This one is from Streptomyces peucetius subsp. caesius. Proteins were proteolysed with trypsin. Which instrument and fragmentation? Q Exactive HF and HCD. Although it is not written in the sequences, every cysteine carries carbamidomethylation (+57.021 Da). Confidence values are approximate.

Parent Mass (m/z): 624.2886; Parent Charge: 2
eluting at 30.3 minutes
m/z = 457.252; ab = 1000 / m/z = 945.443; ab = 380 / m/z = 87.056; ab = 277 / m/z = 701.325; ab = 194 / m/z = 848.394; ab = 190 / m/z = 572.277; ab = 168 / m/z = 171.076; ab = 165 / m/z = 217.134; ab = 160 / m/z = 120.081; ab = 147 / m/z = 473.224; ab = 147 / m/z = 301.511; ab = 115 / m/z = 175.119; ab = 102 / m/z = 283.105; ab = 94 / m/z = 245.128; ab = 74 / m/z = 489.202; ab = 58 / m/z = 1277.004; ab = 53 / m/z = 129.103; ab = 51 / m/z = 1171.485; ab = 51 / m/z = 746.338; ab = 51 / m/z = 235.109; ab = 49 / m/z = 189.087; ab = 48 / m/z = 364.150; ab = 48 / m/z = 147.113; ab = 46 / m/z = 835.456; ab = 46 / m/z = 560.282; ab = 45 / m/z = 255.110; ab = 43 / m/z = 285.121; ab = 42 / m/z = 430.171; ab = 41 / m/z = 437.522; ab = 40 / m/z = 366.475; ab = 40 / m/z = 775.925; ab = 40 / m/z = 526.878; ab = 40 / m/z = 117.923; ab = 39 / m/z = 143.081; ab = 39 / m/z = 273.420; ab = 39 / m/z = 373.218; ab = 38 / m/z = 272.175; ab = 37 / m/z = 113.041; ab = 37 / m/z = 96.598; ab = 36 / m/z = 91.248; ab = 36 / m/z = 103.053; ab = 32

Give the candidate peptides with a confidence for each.
1. STNPFEDPQGR | almost certain, 99%

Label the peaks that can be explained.
87.056,imm N
120.081,imm F
171.076,b2-H2O
175.119,y1
189.087,b2
217.134,PF-CO internal
245.128,PF internal
285.121,b3-H2O
457.252,y4
473.224,y8++
572.277,y5
701.325,y6
848.394,y7
945.443,y8

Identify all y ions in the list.
y1, y4, y5, y6, y7 and y8.

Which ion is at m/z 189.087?
The peak at m/z 189.087 is b2: the first 2 residues (ST), charge 1+.

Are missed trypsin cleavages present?
None were missed.

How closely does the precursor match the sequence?
Error in ppm: +3.9 (calculated m/z 624.2862).